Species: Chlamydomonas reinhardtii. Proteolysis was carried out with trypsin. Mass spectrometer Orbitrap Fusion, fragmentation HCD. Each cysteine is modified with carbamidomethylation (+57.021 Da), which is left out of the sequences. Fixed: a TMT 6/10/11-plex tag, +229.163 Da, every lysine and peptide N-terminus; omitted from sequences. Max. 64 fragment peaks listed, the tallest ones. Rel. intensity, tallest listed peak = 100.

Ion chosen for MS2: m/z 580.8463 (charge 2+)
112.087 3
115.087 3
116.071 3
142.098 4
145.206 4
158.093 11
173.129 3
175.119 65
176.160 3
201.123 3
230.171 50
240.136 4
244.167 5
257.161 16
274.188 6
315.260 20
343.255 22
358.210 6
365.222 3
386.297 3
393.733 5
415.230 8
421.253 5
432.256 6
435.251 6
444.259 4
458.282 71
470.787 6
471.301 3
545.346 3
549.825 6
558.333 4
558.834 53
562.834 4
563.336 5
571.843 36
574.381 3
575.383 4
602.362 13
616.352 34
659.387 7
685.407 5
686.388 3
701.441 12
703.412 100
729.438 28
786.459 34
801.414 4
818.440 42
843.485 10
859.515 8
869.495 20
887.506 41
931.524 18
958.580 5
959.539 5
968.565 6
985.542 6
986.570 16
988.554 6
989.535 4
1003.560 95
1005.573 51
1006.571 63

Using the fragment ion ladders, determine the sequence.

The neutral mass calculated from the precursor m/z 580.8463 and charge 2+ is 1159.678 Da.

The y ions, taken from the C-terminus, build up from water plus a proton (19.018):
y1 175.119: +156.101 = R
y2 274.188: +99.069 = V
y4 432.256: +158.068 = a gap consistent with A + S, or G + T
y5 545.346: +113.090 = L/I
y6 602.362: +57.016 = G
y7 703.412: +101.050 = T
y8 818.440: +115.028 = D
From the end of the y ladder to the whole peptide (MH+): 342.25 = L/I with the terminal +229.16

Series: b; read from: N-terminus; start: a proton (1.007):
b1 343.255: +342.248 = L/I with the terminal +229.16
b2 458.282: +115.027 = D
b4 616.352: +158.070 = a gap consistent with A + S, or G + T
b5 729.438: +113.086 = L/I
b6 786.459: +57.021 = G
b7 887.506: +101.047 = T
b8 986.570: +99.064 = V
Delta mass, final b ion to full peptide (MH+ minus water): 156.10 = R

Result: IDTGLGTVR, 1159.676 Da (calculated). Note that the steps do not separate L from I.

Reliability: almost certain, 99%
Interpreted peaks: 175.119 is y1, 274.188 is y2, 432.256 is y4, 545.346 is y5, 602.362 is y6, 703.412 is y7, 818.440 is y8, 343.255 is b1, 458.282 is b2, 616.352 is b4, 729.438 is b5, 786.459 is b6, 887.506 is b7, 986.570 is b8, 158.093 is y1-NH3, 257.161 is y2-NH3, 358.210 is y3-NH3, 415.230 is y4-NH3, 685.407 is y7-H2O, 686.388 is y7-NH3, 801.414 is y8-NH3, 869.495 is b7-H2O, 968.565 is b8-H2O, 315.260 is a1, 701.441 is a5, 859.515 is a7, 958.580 is a8, 571.843 is parent-H2O 2+, 173.129 is TV-CO internal, 201.123 is TV internal, 112.087 is imm. R-NH3, 230.171 is intact tag